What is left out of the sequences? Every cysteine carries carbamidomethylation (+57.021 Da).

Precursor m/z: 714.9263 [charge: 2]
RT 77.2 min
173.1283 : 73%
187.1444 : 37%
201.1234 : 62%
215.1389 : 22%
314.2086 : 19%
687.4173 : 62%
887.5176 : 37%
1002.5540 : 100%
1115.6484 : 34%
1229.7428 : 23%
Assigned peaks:
y7: 687.4173
y9 +SL: 887.5176
y10 +D: 1002.5540
y11 +L: 1115.6484
b2 +SI: 201.1234
b3 +L: 314.2086
a2: 173.1283
Interpretation: SILLDSLSLALGAR
Confidence: highly likely
Monoisotopic mass: 1427.8348 Da; Error: +2.3 ppm; Cleavages seen: 5 of 13; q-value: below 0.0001; Protein match: DNA repair protein RecN (recN, Q57C88); Residues: 36-49; Organism: Brucella abortus; Order not fixed by the main ion series: S1-I2, S6-L7, S8-R14

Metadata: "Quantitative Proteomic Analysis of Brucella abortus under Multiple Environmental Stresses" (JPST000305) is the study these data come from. Material from Brucella abortus was analysed. Conditions of this sample: strain: 104-M; material: cells. Proteins were cut into peptides with trypsin. Acquisition instrument: Q Exactive.